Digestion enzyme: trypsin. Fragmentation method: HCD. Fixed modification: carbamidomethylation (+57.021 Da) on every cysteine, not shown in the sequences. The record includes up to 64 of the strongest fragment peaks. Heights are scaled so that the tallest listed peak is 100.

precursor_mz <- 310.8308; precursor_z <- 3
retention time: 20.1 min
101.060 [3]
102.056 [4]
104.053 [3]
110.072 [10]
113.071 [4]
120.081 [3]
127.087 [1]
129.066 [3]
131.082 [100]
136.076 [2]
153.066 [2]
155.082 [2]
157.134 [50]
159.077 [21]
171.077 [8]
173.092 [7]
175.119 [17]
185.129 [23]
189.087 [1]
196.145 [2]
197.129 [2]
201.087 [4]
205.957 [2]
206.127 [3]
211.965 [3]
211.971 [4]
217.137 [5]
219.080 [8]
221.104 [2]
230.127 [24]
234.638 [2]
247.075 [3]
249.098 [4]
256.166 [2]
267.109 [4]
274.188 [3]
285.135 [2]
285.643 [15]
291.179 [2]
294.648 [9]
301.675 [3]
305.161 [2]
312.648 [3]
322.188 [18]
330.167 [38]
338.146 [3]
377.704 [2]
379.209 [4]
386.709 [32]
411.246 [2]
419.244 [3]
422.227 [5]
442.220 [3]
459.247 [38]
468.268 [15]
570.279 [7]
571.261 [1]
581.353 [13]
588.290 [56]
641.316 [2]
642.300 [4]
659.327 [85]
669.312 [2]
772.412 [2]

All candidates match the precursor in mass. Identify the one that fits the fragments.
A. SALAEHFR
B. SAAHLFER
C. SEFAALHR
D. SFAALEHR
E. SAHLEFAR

Answer: A

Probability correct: 0.99
Matched peaks: 102.06 [imm E]; 110.07 [imm H]; 120.08 [imm F]; 131.08 [a2+]; 157.13 [int(AL-CO)]; 159.08 [b2+]; 173.09 [int(AE-CO)]; 175.12 [y1+]; 185.13 [int(AL)]; 201.09 [int(AE)]; 230.13 [y3++]; 249.10 [int(EH-H2O)]; 256.17 [int(ALA)]; 267.11 [int(EH)]; 285.14 [int(HF)]; 285.64 [y4-H2O++]; 294.65 [y4++]; 322.19 [y2+]; 330.17 [y5++]; 338.15 [int(AEH)]; 377.70 [y6-H2O++]; 386.71 [y6++]; 422.23 [y7++]; 442.22 [y3-NH3+]; 459.25 [y3+]; 570.28 [y4-H2O+]; 571.26 [y4-NH3+]; 588.29 [y4+]; 641.32 [y5-H2O+]; 642.30 [y5-NH3+]; 659.33 [y5+]; 772.41 [y6+]